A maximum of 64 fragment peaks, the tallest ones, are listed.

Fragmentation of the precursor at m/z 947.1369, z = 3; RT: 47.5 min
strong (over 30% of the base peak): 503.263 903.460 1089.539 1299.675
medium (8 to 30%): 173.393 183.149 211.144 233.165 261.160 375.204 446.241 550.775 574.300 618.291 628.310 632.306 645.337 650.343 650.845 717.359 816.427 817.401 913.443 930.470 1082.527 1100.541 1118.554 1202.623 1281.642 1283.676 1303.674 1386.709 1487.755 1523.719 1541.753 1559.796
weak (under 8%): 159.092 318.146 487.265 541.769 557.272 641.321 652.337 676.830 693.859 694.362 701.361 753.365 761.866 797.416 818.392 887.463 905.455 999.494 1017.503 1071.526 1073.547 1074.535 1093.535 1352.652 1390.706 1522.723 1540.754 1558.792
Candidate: FLNAQAGDLSTYATSPIWSVVDGPW(ox)K
Match probability: 0.60
Alternative assignments: FLNAQAGDLSTYATSPIWSVVDGP(ox)WK (confidence 0.10); something else (confidence 0.30)
Positional isomers that this scan does not fully resolve.
Precursor neutral mass: 2838.389 Da
Ion assignments, taking the likeliest candidate: 503.263 (y4+); 618.291 (y5+); 717.359 (y6+); 816.427 (y7+); 903.460 (y8+); 1089.539 (y9+); 1202.623 (y10+); 1299.675 (y11+); 650.343 (y11++); 1386.709 (y12+); 693.859 (y12++); 1487.755 (y13+); 1558.792 (y14+); 261.160 (b2+); 375.204 (b3+); 446.241 (b4+); 574.300 (b5+); 645.337 (b6+); 930.470 (b9+); 1017.503 (b10+); 1118.554 (b11+); 1352.652 (b13+); 1071.526 (y9-H2O+); 557.272 (b5-NH3+); 628.310 (b6-NH3+); 913.443 (b9-NH3+); 999.494 (b10-H2O+); 1100.541 (b11-H2O+); 1522.723 (b15-H2O+); 1523.719 (b15-NH3+); 233.165 (a2+); 183.149 (PI-CO internal); 211.144 (PI internal); 159.092 (imm(W)); 650.845 (y11++ isotope); 694.362 (y12++ isotope); 1559.796 (y14+ isotope)

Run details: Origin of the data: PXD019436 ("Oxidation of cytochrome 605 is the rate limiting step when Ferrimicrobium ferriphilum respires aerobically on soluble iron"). Taxon: Ferrimicrobium acidiphilum DSM 19497. Recorded for this sample: run type: fraction series; strain: DSM 19497; material: cells; fraction: basic reverse phase fraction 06. Digest: trypsin. Spectra from Orbitrap Fusion, fragmentation method HCD.